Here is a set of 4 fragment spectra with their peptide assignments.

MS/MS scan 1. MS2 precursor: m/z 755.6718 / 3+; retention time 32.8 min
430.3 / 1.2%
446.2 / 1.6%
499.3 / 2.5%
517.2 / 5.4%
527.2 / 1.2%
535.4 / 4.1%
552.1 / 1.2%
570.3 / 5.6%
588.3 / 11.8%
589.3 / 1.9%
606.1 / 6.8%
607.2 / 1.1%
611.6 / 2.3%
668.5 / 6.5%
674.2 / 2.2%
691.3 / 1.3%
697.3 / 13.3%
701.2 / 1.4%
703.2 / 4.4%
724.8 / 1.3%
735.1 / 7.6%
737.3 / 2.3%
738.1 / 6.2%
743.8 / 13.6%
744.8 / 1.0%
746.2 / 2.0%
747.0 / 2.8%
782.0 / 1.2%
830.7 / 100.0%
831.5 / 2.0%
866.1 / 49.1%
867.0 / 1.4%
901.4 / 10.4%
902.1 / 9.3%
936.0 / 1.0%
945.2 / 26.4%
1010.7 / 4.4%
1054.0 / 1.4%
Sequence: GTSMSAAPNINPNYYAHDADR
Est. probability: 0.99
Close rivals: -
Formula: C95H141N29O34S | Matched intensity: 73% | Cleavages seen: 7 of 20 | Precursor neutral mass: 2263.994 Da
Interpreted peaks:
430.3 / 1.2% (unknown)
446.2 / 1.6% (unknown)
499.3 / 2.5% (unknown)
517.2 / 5.4% (b6-H2O)
527.2 / 1.2% (unknown)
535.4 / 4.1% (b6)
552.1 / 1.2% (unknown)
570.3 / 5.6% (unknown)
588.3 / 11.8% (b7-H2O)
589.3 / 1.9% (b7-H2O isotope)
606.1 / 6.8% (b7)
607.2 / 1.1% (b7 isotope)
611.6 / 2.3% (y10++)
668.5 / 6.5% (y11++)
674.2 / 2.2% (y18+++)
691.3 / 1.3% (unknown)
697.3 / 13.3% (unknown)
701.2 / 1.4% (unknown)
703.2 / 4.4% (unknown)
724.8 / 1.3% (unknown)
735.1 / 7.6% (unknown)
737.3 / 2.3% (unknown)
738.1 / 6.2% (unknown)
743.8 / 13.6% (unknown)
744.8 / 1.0% (unknown)
746.2 / 2.0% (unknown)
747.0 / 2.8% (unknown)
782.0 / 1.2% (unknown)
830.7 / 100.0% (y14++)
831.5 / 2.0% (unknown)
866.1 / 49.1% (y15++)
867.0 / 1.4% (unknown)
901.4 / 10.4% (y16++)
902.1 / 9.3% (unknown)
936.0 / 1.0% (unknown)
945.2 / 26.4% (y17++)
1010.7 / 4.4% (y18++)
1054.0 / 1.4% (unknown)

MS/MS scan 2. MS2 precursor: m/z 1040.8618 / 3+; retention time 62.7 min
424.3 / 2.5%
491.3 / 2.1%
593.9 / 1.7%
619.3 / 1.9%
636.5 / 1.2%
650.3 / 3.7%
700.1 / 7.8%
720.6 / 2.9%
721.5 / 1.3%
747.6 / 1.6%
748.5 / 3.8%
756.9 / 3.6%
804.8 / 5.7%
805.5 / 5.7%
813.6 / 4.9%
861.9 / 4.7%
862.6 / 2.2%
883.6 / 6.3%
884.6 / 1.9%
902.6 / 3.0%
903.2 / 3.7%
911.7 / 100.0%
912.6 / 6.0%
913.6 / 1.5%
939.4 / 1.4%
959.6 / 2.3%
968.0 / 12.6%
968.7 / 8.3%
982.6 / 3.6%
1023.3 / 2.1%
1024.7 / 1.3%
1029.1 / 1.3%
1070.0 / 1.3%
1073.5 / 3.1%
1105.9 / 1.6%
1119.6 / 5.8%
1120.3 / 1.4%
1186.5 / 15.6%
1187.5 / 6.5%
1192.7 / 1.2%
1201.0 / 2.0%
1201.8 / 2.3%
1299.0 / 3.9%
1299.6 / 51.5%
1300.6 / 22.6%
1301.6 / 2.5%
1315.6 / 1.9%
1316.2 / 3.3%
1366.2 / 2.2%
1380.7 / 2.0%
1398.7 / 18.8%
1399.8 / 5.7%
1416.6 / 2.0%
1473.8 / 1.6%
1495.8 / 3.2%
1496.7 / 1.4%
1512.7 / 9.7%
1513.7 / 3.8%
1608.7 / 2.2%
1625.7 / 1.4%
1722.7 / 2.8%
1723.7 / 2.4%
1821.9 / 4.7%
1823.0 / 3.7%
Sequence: AAVDKFDYYIIPVLNPDGFVYTQTTNR
Est. probability: 0.99
Close rivals: -
Formula: C145H214N34O43 | Matched intensity: 76% | Cleavages seen: 12 of 26 | Precursor neutral mass: 3119.564 Da
Interpreted peaks:
424.3 / 2.5% (unknown)
491.3 / 2.1% (y4)
593.9 / 1.7% (unknown)
619.3 / 1.9% (y5)
636.5 / 1.2% (unknown)
650.3 / 3.7% (b11++)
700.1 / 7.8% (unknown)
720.6 / 2.9% (unknown)
721.5 / 1.3% (unknown)
747.6 / 1.6% (unknown)
748.5 / 3.8% (unknown)
756.9 / 3.6% (y13++)
804.8 / 5.7% (unknown)
805.5 / 5.7% (unknown)
813.6 / 4.9% (y14++)
861.9 / 4.7% (b15++)
862.6 / 2.2% (unknown)
883.6 / 6.3% (y7)
884.6 / 1.9% (y7 isotope)
902.6 / 3.0% (unknown)
903.2 / 3.7% (unknown)
911.7 / 100.0% (y16++)
912.6 / 6.0% (unknown)
913.6 / 1.5% (unknown)
939.4 / 1.4% (unknown)
959.6 / 2.3% (unknown)
968.0 / 12.6% (y17++ or b17++)
968.7 / 8.3% (unknown)
982.6 / 3.6% (y8)
1023.3 / 2.1% (unknown)
1024.7 / 1.3% (unknown)
1029.1 / 1.3% (unknown)
1070.0 / 1.3% (unknown)
1073.5 / 3.1% (b9)
1105.9 / 1.6% (unknown)
1119.6 / 5.8% (b20++)
1120.3 / 1.4% (unknown)
1186.5 / 15.6% (y10 or b10)
1187.5 / 6.5% (unknown)
1192.7 / 1.2% (unknown)
1201.0 / 2.0% (b21++)
1201.8 / 2.3% (unknown)
1299.0 / 3.9% (unknown)
1299.6 / 51.5% (b11)
1300.6 / 22.6% (b11 isotope)
1301.6 / 2.5% (unknown)
1315.6 / 1.9% (unknown)
1316.2 / 3.3% (unknown)
1366.2 / 2.2% (b24++)
1380.7 / 2.0% (y12-H2O)
1398.7 / 18.8% (y12)
1399.8 / 5.7% (y12 isotope)
1416.6 / 2.0% (b25++)
1473.8 / 1.6% (unknown)
1495.8 / 3.2% (b13)
1496.7 / 1.4% (b13 isotope)
1512.7 / 9.7% (y13)
1513.7 / 3.8% (y13 isotope)
1608.7 / 2.2% (unknown)
1625.7 / 1.4% (unknown)
1722.7 / 2.8% (b15)
1723.7 / 2.4% (b15 isotope)
1821.9 / 4.7% (y16)
1823.0 / 3.7% (y16 isotope)

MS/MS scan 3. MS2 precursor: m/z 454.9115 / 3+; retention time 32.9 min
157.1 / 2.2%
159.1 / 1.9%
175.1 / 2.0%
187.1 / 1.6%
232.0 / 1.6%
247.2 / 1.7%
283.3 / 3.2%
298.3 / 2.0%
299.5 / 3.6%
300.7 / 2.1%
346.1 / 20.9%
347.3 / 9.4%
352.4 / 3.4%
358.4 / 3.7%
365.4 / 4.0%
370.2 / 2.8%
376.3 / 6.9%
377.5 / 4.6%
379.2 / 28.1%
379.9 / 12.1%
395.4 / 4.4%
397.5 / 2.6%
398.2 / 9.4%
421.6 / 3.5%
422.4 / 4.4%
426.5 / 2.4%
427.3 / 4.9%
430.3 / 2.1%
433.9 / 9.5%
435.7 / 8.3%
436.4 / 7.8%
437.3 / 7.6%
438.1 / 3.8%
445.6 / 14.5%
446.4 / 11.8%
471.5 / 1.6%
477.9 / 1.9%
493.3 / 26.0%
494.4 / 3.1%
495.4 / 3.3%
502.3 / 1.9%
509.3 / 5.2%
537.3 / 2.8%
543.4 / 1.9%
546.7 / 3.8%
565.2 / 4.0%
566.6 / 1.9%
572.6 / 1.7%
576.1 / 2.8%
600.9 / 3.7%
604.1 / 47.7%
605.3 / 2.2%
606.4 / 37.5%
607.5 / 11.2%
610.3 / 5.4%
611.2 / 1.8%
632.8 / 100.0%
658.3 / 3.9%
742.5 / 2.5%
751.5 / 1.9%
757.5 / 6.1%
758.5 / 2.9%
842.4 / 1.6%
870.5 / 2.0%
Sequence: VGDKPIM(ox)LFNGR
Est. probability: 0.99
Close rivals: -
Formula: C60H99N17O17S | Matched intensity: 61% | Cleavages seen: 7 of 11 | Precursor neutral mass: 1361.713 Da
Interpreted peaks:
157.1 / 2.2% (unknown)
159.1 / 1.9% (unknown)
175.1 / 2.0% (y1)
187.1 / 1.6% (unknown)
232.0 / 1.6% (unknown)
247.2 / 1.7% (unknown)
283.3 / 3.2% (unknown)
298.3 / 2.0% (unknown)
299.5 / 3.6% (unknown)
300.7 / 2.1% (unknown)
346.1 / 20.9% (y3)
347.3 / 9.4% (unknown)
352.4 / 3.4% (unknown)
358.4 / 3.7% (unknown)
365.4 / 4.0% (unknown)
370.2 / 2.8% (unknown)
376.3 / 6.9% (unknown)
377.5 / 4.6% (unknown)
379.2 / 28.1% (b7++)
379.9 / 12.1% (unknown)
395.4 / 4.4% (unknown)
397.5 / 2.6% (unknown)
398.2 / 9.4% (unknown)
421.6 / 3.5% (unknown)
422.4 / 4.4% (unknown)
426.5 / 2.4% (unknown)
427.3 / 4.9% (unknown)
430.3 / 2.1% (unknown)
433.9 / 9.5% (y7++)
435.7 / 8.3% (b8++)
436.4 / 7.8% (unknown)
437.3 / 7.6% (unknown)
438.1 / 3.8% (unknown)
445.6 / 14.5% (unknown)
446.4 / 11.8% (unknown)
471.5 / 1.6% (unknown)
477.9 / 1.9% (unknown)
493.3 / 26.0% (y4)
494.4 / 3.1% (y4 isotope)
495.4 / 3.3% (unknown)
502.3 / 1.9% (unknown)
509.3 / 5.2% (b9++)
537.3 / 2.8% (unknown)
543.4 / 1.9% (unknown)
546.7 / 3.8% (unknown)
565.2 / 4.0% (unknown)
566.6 / 1.9% (unknown)
572.6 / 1.7% (unknown)
576.1 / 2.8% (unknown)
600.9 / 3.7% (unknown)
604.1 / 47.7% (y10++)
605.3 / 2.2% (unknown)
606.4 / 37.5% (y5)
607.5 / 11.2% (y5 isotope)
610.3 / 5.4% (unknown)
611.2 / 1.8% (unknown)
632.8 / 100.0% (y11++)
658.3 / 3.9% (unknown)
742.5 / 2.5% (unknown)
751.5 / 1.9% (unknown)
757.5 / 6.1% (b7)
758.5 / 2.9% (b7 isotope)
842.4 / 1.6% (unknown)
870.5 / 2.0% (unknown)

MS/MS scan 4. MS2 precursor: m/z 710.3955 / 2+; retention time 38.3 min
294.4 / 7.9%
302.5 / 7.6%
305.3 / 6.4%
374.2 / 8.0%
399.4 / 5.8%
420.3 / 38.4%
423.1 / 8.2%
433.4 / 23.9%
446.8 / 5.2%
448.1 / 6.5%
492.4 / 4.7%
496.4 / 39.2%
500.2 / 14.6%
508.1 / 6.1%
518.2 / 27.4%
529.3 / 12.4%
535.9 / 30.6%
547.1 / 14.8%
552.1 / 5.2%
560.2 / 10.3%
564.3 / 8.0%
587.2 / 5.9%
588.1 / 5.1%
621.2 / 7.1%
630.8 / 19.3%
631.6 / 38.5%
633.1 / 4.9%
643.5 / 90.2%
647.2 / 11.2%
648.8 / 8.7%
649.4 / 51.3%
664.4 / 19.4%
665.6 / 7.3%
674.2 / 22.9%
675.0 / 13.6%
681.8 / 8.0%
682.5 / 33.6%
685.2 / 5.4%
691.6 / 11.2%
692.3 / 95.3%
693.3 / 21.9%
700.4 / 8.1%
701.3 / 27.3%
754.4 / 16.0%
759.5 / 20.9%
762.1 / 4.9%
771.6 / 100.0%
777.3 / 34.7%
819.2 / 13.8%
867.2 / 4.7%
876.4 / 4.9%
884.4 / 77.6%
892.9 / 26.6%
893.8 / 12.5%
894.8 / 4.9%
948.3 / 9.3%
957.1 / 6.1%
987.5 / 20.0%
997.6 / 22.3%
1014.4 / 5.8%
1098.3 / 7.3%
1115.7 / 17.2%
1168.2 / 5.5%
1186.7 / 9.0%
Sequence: ASYTLIQPIGAASK
Est. probability: 0.99
Close rivals: -
Formula: C64H106N16O20 | Matched intensity: 49% | Cleavages seen: 8 of 13 | Precursor neutral mass: 1418.776 Da
Interpreted peaks:
294.4 / 7.9% (unknown)
302.5 / 7.6% (unknown)
305.3 / 6.4% (y3)
374.2 / 8.0% (unknown)
399.4 / 5.8% (unknown)
420.3 / 38.4% (unknown)
423.1 / 8.2% (b4)
433.4 / 23.9% (y5)
446.8 / 5.2% (unknown)
448.1 / 6.5% (unknown)
492.4 / 4.7% (unknown)
496.4 / 39.2% (unknown)
500.2 / 14.6% (unknown)
508.1 / 6.1% (unknown)
518.2 / 27.4% (b5-H2O)
529.3 / 12.4% (y6-NH3)
535.9 / 30.6% (unknown)
547.1 / 14.8% (unknown)
552.1 / 5.2% (unknown)
560.2 / 10.3% (unknown)
564.3 / 8.0% (unknown)
587.2 / 5.9% (unknown)
588.1 / 5.1% (unknown)
621.2 / 7.1% (unknown)
630.8 / 19.3% (unknown)
631.6 / 38.5% (y12++)
633.1 / 4.9% (unknown)
643.5 / 90.2% (y7)
647.2 / 11.2% (unknown)
648.8 / 8.7% (unknown)
649.4 / 51.3% (b6)
664.4 / 19.4% (unknown)
665.6 / 7.3% (unknown)
674.2 / 22.9% (unknown)
675.0 / 13.6% (unknown)
681.8 / 8.0% (unknown)
682.5 / 33.6% (unknown)
685.2 / 5.4% (unknown)
691.6 / 11.2% (unknown)
692.3 / 95.3% (unknown)
693.3 / 21.9% (unknown)
700.4 / 8.1% (unknown)
701.3 / 27.3% (precursor-H2O++)
754.4 / 16.0% (y8-NH3)
759.5 / 20.9% (b7-H2O)
762.1 / 4.9% (unknown)
771.6 / 100.0% (y8)
777.3 / 34.7% (b7)
819.2 / 13.8% (unknown)
867.2 / 4.7% (unknown)
876.4 / 4.9% (unknown)
884.4 / 77.6% (y9)
892.9 / 26.6% (unknown)
893.8 / 12.5% (unknown)
894.8 / 4.9% (unknown)
948.3 / 9.3% (unknown)
957.1 / 6.1% (unknown)
987.5 / 20.0% (b9)
997.6 / 22.3% (y10)
1014.4 / 5.8% (unknown)
1098.3 / 7.3% (unknown)
1115.7 / 17.2% (b11)
1168.2 / 5.5% (unknown)
1186.7 / 9.0% (b12)

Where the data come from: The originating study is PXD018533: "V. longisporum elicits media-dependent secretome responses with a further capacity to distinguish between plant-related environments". Origin (species): Verticillium longisporum. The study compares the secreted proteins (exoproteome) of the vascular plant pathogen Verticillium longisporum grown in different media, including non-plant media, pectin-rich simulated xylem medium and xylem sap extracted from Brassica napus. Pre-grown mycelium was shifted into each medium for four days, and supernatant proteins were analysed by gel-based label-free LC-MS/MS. Conditions of this sample: strain: Vl43; material: culture supernatant (exoproteome); medium: simulated xylem medium; time: 4 days in test medium after 4 days pre-culture. The digest was prepared with trypsin. Acquired on LTQ Orbitrap Velos with CID. The fragment scans are low resolution (about ±0.5 m/z).